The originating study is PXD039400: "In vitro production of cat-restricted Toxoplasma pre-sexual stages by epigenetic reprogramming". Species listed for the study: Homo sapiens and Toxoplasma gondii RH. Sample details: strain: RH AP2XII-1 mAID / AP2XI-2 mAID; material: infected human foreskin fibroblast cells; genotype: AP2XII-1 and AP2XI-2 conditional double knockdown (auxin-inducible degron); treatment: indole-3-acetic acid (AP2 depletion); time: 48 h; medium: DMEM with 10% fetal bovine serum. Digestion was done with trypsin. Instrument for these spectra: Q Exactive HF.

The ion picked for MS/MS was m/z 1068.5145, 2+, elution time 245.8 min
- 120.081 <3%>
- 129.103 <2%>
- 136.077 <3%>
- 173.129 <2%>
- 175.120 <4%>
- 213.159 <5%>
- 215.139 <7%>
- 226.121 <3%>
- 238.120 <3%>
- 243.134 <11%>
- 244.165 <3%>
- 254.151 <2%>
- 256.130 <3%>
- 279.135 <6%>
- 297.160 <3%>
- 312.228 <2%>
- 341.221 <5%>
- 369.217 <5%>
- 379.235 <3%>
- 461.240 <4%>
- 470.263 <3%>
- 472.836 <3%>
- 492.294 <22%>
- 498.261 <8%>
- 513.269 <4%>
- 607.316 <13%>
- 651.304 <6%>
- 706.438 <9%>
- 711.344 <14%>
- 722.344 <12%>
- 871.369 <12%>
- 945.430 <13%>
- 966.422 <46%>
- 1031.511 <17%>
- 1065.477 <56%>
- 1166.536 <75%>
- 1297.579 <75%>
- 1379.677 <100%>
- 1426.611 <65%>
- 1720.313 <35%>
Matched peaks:
| m/z | ion |
|---|---|
| 175.120 | y1 +R |
| 492.294 | y4 +GLF |
| 607.316 | y5 +D |
| 722.344 | y6 +D |
| 966.422 | y8 +ED |
| 1065.477 | y9 +V |
| 1166.536 | y10 +T |
| 1297.579 | y11 +M |
| 1426.611 | y12 +E |
| 243.134 | b2 +EL |
| 215.139 | a2 |
| 213.159 | internal-LV |
| 238.120 | internal-PTG-H2O |
| 256.130 | internal-PTG |
| 369.217 | internal-PTGL |
| 498.261 | internal-PTGLE |
| 120.081 | imm. F |
Best hit: ELVPTGLEMTVEDDDGLFR
Match confidence: high, 99%
Theoretical neutral mass: 2135.0093 Da | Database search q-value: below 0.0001 | Source protein: Trehalose-6-phosphate synthase domain-containing protein (BN1205_054550, B9QHQ6) | Residues: 88-106 | Measured neutral mass: 2135.014 Da | Residues the ladder does not order: E1-L2, V3-L7, E12-D13, G16-F18